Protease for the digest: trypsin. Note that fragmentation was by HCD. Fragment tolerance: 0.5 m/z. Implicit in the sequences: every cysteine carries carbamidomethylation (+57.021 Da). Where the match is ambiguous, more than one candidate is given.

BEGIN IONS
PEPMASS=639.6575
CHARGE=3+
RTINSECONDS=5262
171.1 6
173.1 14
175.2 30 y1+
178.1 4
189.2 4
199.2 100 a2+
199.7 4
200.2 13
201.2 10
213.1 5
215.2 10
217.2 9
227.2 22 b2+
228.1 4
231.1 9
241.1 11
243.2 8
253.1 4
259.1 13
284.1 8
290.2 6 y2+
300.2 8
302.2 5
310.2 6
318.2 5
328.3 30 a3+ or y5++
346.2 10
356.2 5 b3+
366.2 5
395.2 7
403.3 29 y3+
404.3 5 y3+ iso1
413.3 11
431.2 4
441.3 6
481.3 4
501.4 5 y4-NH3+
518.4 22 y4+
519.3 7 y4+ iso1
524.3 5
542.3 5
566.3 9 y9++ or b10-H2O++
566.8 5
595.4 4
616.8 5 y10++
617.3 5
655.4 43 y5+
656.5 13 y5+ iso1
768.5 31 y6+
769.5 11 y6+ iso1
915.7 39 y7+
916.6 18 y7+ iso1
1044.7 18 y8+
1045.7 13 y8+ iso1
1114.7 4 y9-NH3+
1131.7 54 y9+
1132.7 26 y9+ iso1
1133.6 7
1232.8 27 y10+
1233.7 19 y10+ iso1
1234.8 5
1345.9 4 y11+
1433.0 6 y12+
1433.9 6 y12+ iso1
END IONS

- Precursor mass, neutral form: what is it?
  The neutral mass is 1915.951 Da, from (m/z − 1.00728) × 3.

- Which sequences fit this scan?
  LIEESLTSEFIHDIDR 99%

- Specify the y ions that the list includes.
  y1, y2, y3, y4, y5, y6, y7, y8, y9, y10, y11 and y12.

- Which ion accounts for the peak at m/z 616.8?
  The peak at m/z 616.8 is the ion y10++, which here means the last 10 residues (TSEFIHDIDR), charge 2+.